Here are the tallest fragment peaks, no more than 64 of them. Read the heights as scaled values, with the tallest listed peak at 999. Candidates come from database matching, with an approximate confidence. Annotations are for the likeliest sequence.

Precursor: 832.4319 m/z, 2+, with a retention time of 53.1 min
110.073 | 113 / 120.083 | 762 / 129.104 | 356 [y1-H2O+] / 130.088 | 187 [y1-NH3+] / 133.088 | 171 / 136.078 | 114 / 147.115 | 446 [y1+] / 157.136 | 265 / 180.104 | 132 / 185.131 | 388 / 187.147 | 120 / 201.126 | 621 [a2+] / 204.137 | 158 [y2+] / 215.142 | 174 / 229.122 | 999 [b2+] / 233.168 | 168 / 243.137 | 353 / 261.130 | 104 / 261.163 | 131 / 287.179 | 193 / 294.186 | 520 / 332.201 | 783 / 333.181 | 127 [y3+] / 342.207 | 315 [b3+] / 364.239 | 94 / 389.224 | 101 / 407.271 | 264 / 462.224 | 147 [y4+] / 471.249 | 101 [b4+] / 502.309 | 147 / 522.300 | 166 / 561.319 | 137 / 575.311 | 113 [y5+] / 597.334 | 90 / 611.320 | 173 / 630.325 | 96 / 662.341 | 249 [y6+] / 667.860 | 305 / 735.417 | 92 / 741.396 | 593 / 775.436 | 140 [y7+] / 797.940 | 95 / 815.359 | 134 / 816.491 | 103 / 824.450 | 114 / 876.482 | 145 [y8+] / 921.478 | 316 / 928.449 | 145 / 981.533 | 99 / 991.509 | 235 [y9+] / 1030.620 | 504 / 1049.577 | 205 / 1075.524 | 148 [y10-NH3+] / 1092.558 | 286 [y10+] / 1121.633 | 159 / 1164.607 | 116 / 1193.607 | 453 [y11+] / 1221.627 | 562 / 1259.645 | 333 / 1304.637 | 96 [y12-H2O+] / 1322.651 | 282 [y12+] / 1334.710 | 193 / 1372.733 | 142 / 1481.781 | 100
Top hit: DLLETTDTLSLEEGK
How sure: 99%
Modifications: none | Elemental formula: C70H118N16O30 | Monoisotopic mass: 1662.8200 Da | Precursor mass error: +17.6 ppm | Bond coverage: 13 of 14 | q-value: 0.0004 | Protein match: CYTH domain-containing protein (CKN69_08130, A0A7Z8D0B3)

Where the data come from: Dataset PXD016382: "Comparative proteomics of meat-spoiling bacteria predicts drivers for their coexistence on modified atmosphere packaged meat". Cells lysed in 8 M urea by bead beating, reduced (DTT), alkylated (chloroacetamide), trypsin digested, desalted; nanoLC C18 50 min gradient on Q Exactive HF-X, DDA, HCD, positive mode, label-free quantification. Experimental condition: material: bacterial cells; medium: meat simulation medium; time: exponential growth phase. Proteins were subjected to digestion with trypsin. Which instrument and fragmentation? Q Exactive HF-X and HCD.